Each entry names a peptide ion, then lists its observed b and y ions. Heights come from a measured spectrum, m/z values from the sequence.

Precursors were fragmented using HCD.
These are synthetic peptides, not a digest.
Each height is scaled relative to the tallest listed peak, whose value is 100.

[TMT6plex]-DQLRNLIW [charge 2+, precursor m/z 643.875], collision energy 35
205.097 / 24.0 = y1; 318.181 / 12.0 = y2; 345.197 / 39.0 = b1; 371.724 / 26.0 = b4(2+); 428.746 / 40.0 = b5(2+);
473.256 / 14.0 = b2; 485.288 / 84.0 = b6(2+); 541.830 / 100.0 = b7(2+); 586.340 / 12.0 = b3; 701.409 / 4.0 = y5;
742.441 / 2.0 = b4; 814.493 / 5.0 = y6; 856.484 / 2.0 = b5; 942.552 / 21.0 = y7; 969.568 / 5.0 = b6;
1082.652 / 5.0 = b7

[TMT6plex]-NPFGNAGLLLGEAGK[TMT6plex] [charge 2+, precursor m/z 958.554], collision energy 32
344.213 / 100.0 = b1; 376.276 / 15.0 = y1; 433.297 / 24.0 = y2; 441.266 / 7.0 = b2; 504.334 / 34.0 = y3;
588.334 / 19.0 = b3; 633.377 / 10.0 = y4; 645.356 / 11.0 = b4; 690.398 / 55.0 = y5; 759.399 / 21.0 = b5;
786.951 / 32.0 = y14(2+); 803.482 / 36.0 = y6; 830.436 / 18.0 = b6; 887.457 / 13.0 = b7; 916.567 / 30.0 = y7;
1000.541 / 23.0 = b8; 1029.651 / 7.0 = y8; 1086.672 / 27.0 = y9; 1113.625 / 24.0 = b9; 1157.709 / 14.0 = y10;
1226.709 / 20.0 = b10; 1271.752 / 8.0 = y11; 1283.731 / 4.0 = b11; 1328.774 / 17.0 = y12; 1412.774 / 12.0 = b12;
1475.842 / 4.0 = y13; 1483.811 / 7.0 = b13; 1540.832 / 4.0 = b14; 1572.895 / 47.0 = y14

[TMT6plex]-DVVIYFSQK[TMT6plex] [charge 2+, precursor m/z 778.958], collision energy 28
345.197 / 53.0 = b1; 376.276 / 35.0 = y1; 444.266 / 62.0 = b2; 504.334 / 15.0 = y2; 543.334 / 100.0 = b3;
591.366 / 45.0 = y3; 656.418 / 90.0 = b4; 738.435 / 53.0 = y4; 819.481 / 47.0 = b5; 901.498 / 77.0 = y5;
966.550 / 17.0 = b6; 1014.582 / 52.0 = y6; 1053.582 / 9.0 = b7; 1113.651 / 29.0 = y7; 1181.640 / 7.0 = b8;
1212.719 / 14.0 = y8

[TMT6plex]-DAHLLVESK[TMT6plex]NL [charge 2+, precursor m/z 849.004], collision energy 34
345.197 / 91.0 = b1; 416.234 / 49.0 = b2; 553.293 / 100.0 = b3; 603.403 / 12.0 = y3; 666.377 / 66.0 = b4;
690.435 / 32.0 = y4; 779.461 / 46.0 = b5; 783.456 / 23.0 = b10(2+); 819.477 / 35.0 = y5; 878.530 / 32.0 = b6;
918.546 / 45.0 = y6; 1007.572 / 16.0 = b7; 1031.630 / 39.0 = y7; 1144.714 / 28.0 = y8; 1281.773 / 9.0 = y9

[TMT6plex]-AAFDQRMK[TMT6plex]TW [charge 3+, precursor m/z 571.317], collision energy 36
205.097 / 2.0 = y1; 301.207 / 5.0 = b1; 306.145 / 3.0 = y2; 372.244 / 10.0 = b2; 459.753 / 2.0 = b6(2+);
475.776 / 1.0 = y5(2+); 519.313 / 9.0 = b3; 539.805 / 100.0 = y6(2+); 634.340 / 89.0 = b4; 663.403 / 6.0 = y3;
670.853 / 1.0 = y8(2+); 706.371 / 4.0 = y9(2+); 762.398 / 2.0 = b5; 794.443 / 9.0 = y4

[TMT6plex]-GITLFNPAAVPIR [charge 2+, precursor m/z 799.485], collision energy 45
175.119 / 80.0 = y1; 287.192 / 100.0 = b1; 288.203 / 8.0 = y2; 385.256 / 58.0 = y3; 400.276 / 55.0 = b2;
484.324 / 13.0 = y4; 501.323 / 83.0 = b3; 555.361 / 6.0 = y5; 614.407 / 79.0 = b4; 626.398 / 4.0 = y6;
723.451 / 23.0 = y7; 761.476 / 42.0 = b5; 837.494 / 6.0 = y8; 875.519 / 62.0 = b6; 972.572 / 4.0 = b7;
984.562 / 7.0 = y9; 1043.609 / 4.0 = b8; 1097.647 / 6.0 = y10; 1114.646 / 2.0 = b9; 1198.694 / 5.0 = y11;
1311.778 / 1.0 = y12; 1423.851 / 1.0 = b12